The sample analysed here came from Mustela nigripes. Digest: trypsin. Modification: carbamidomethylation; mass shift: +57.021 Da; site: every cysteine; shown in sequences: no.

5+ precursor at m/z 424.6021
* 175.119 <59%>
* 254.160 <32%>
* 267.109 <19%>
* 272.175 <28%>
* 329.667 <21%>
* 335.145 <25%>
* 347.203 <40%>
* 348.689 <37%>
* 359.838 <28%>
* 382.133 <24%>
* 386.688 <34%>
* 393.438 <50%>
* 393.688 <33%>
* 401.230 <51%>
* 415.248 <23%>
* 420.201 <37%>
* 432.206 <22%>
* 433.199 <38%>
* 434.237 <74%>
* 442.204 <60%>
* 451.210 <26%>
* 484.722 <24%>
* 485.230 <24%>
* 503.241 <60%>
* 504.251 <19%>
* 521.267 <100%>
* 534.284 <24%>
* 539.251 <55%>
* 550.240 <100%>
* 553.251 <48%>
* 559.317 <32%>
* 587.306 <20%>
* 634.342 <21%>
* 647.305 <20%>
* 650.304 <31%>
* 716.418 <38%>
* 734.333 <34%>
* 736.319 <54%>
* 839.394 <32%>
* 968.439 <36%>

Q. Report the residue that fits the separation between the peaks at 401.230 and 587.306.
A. Difference 186.076, in line with tryptophan (W) (residue mass 186.079).

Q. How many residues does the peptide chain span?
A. Peptide length = 18 residues.

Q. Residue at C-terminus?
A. Arginine [R].

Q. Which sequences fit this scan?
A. RPFWHDEHIEGGHSSTAR, 99%

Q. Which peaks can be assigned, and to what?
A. {"y5": 521.267, "y4": 434.237, "y9-H2O++": 442.204, "y1": 175.119, "b3": 401.230, "b8++": 553.251, "y3": 347.203, "b6++": 420.201, "b7": 968.439, "y8++": 386.688, "b6": 839.394, "b2": 254.160, "a4": 559.317, "y9++": 451.210, "b7++": 484.722, "int(HDE)": 382.133, "y6++": 329.667, "b4": 587.306, "int(EH)": 267.109}

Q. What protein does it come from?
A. L-amino-acid oxidase (IL4I1, A0A8U0T237, Mustela putorius), residues 369 to 386 (other genes whose proteins hold it: 1).

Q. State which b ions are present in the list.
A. b2, b3, b4, b6, b7 and b8.

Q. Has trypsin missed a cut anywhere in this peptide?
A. It has none.

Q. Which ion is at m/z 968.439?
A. At m/z 968.439 the ion is b7, which denotes the first 7 residues (RPFWHDE), charge 1+.